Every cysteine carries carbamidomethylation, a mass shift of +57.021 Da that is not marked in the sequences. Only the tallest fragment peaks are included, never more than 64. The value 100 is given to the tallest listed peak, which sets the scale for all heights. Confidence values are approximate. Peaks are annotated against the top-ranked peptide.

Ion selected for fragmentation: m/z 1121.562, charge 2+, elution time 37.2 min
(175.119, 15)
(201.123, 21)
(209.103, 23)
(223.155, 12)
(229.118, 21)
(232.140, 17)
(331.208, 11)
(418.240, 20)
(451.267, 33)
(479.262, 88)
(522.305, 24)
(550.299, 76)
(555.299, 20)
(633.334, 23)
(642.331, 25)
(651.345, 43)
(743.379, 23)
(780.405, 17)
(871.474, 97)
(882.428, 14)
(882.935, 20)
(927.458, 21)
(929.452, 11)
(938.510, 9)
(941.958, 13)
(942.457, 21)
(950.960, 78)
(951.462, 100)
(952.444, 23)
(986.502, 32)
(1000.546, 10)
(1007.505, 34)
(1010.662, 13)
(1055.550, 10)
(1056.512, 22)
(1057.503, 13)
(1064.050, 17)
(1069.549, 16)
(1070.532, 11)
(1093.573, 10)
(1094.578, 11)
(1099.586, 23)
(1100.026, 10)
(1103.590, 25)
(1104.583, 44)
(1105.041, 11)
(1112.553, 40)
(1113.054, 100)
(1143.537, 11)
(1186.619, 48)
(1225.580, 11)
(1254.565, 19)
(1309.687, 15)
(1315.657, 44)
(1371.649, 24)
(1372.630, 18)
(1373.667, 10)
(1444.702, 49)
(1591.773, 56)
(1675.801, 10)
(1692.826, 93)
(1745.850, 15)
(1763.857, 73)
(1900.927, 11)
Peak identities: y_1 = 175.119 | y_2 = 232.140 | y_3 = 331.208 | y_4 = 418.240 | y_5 = 555.299 | y_6 = 642.331 | y_7 = 743.379 | y_8 = 871.474 | y_9 = 986.502 | y_10 = 1099.586 | y_11 = 1186.619 | y_12 = 1315.657 | y_13 = 1444.702 | y_14 = 1591.773 | y_15 = 1692.826 | y_16 = 1763.857 | y_16^2+ = 882.428 | y_17 = 1900.927 | y_17^2+ = 950.960 | y_18^2+ = 1007.505 | y_19^2+ = 1064.050 | b_2 = 229.118 | b_4 = 479.262 | b_5 = 550.299 | b_6 = 651.345 | b_8 = 927.458 | b_10 = 1143.537 | b_12 = 1371.649 | y_15-NH3 = 1675.801 | y_16-H2O = 1745.850 | y_17-H2O^2+ = 941.958 | y_17-NH3^2+ = 942.457 | b_6-H2O = 633.334 | b_7-H2O = 780.405 | a_2 = 201.123 | a_4 = 451.267 | a_5 = 522.305 | p-H2O^2+ = 1112.553 | p-NH3^2+ = 1113.054 | int. HA = 209.103 | y_16^2+ isotope = 882.935 | y_17^2+ isotope = 951.462
Best candidate: DILHATFEESLDKTSHSVGR - confident
Calculated monoisotopic mass: 2241.1026 Da
Share of listed intensity explained: 82%
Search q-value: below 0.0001
Protein: General transcription factor 3C polypeptide 1 (GTF3C1, Q12789)
Position in protein: 1299-1318
Precursor neutral mass: 2241.109 Da

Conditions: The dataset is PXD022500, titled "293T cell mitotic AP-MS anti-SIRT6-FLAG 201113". Material from Homo sapiens was analysed. Conditions of this sample: strain: HEK293T; material: cells; treatment: paclitaxel (mitotic arrest); time: mitosis; medium: DMEM with 10% fetal bovine serum; extract: anti-FLAG immunoprecipitation, in-gel digest. Peptides were produced with trypsin as the protease. The mass spectrometer used was Q Exactive HF, with HCD as the fragmentation method.